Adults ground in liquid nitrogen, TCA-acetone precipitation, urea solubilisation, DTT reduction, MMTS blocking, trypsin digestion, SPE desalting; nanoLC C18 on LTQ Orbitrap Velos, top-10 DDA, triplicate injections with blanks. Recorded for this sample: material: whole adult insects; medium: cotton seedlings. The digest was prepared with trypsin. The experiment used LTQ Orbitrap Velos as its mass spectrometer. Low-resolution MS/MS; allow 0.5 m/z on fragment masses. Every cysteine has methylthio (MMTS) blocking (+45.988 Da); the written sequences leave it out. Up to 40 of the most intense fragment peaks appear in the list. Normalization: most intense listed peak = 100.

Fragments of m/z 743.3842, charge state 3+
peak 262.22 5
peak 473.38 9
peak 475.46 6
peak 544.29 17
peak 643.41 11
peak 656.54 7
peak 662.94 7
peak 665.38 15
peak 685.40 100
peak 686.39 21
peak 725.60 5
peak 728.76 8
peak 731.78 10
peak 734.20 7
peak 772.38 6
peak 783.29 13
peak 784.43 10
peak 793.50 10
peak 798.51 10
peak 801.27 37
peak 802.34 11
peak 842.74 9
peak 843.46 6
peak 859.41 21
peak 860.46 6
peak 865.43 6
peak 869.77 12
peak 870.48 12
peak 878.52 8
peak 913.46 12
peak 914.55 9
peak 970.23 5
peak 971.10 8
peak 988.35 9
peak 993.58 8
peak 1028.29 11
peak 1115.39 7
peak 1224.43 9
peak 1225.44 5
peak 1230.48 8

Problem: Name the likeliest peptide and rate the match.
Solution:
1) LEEKDKALQNAESEVAALNR - 90%

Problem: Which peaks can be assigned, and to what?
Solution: 473.38 is y4; 544.29 is y5; 643.41 is y6; 662.94 is y18 3+; 685.40 is b12 2+; 728.76 is b13 2+; 772.38 is y7; 793.50 is b14 2+; 798.51 is y15-H2O 2+; 842.74 is b15 2+; 859.41 is y8; 860.46 is y8 isotope; 865.43 is y16 2+; 878.52 is b16 2+; 988.35 is y9; 993.58 is y18 2+

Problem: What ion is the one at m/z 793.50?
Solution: m/z 793.50 = b14 2+; the first 14 residues (LEEKDKALQNAESE), charge 2+.

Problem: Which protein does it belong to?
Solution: Tropomyosin-2 isoform X32 (A0A7S5HG24), residues 71 to 90; number of other genes with the same peptide: 1.